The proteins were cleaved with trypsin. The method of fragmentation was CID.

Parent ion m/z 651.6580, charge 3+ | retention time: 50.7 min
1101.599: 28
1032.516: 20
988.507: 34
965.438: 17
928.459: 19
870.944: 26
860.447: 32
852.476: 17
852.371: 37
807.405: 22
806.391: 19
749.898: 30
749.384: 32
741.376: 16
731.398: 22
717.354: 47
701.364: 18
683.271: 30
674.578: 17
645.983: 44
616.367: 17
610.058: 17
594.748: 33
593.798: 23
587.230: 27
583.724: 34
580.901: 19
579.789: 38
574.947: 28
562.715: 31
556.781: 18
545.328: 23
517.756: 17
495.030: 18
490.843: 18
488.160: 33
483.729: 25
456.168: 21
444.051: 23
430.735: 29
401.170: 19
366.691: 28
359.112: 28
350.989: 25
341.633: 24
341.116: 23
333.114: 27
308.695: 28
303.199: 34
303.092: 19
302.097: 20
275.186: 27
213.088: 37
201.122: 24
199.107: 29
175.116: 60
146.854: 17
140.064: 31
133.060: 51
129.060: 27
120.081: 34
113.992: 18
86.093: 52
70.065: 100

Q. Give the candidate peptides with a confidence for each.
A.
#1 PDENPEIGLGAEDAEIKR (prob. 0.99)

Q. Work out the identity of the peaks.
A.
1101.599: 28 y10
1032.516: 20 ?
988.507: 34 y9
965.438: 17 ?
928.459: 19 y17(2+)
870.944: 26 y16(2+)
860.447: 32 y7
852.476: 17 ?
852.371: 37 b8
807.405: 22 ?
806.391: 19 ?
749.898: 30 ?
749.384: 32 ?
741.376: 16 ?
731.398: 22 y6
717.354: 47 ?
701.364: 18 ?
683.271: 30 ?
674.578: 17 ?
645.983: 44 parent-NH3(3+)
616.367: 17 y5
610.058: 17 ?
594.748: 33 ?
593.798: 23 ?
587.230: 27 ?
583.724: 34 ?
580.901: 19 ?
579.789: 38 ?
574.947: 28 ?
562.715: 31 ?
556.781: 18 ?
545.328: 23 ?
517.756: 17 ?
495.030: 18 ?
490.843: 18 ?
488.160: 33 ?
483.729: 25 ?
456.168: 21 b4
444.051: 23 ?
430.735: 29 y7(2+)
401.170: 19 ?
366.691: 28 ?
359.112: 28 ?
350.989: 25 ?
341.633: 24 ?
341.116: 23 ?
333.114: 27 ?
308.695: 28 y5(2+)
303.199: 34 ?
303.092: 19 ?
302.097: 20 ?
275.186: 27 ?
213.088: 37 b2
201.122: 24 ?
199.107: 29 ?
175.116: 60 y1
146.854: 17 ?
140.064: 31 ?
133.060: 51 ?
129.060: 27 ?
120.081: 34 ?
113.992: 18 ?
86.093: 52 immonium L/I
70.065: 100 immonium P

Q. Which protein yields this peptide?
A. Carbohydrate ABC transporter permease (malFG-4, I3R824), residues 2 to 19.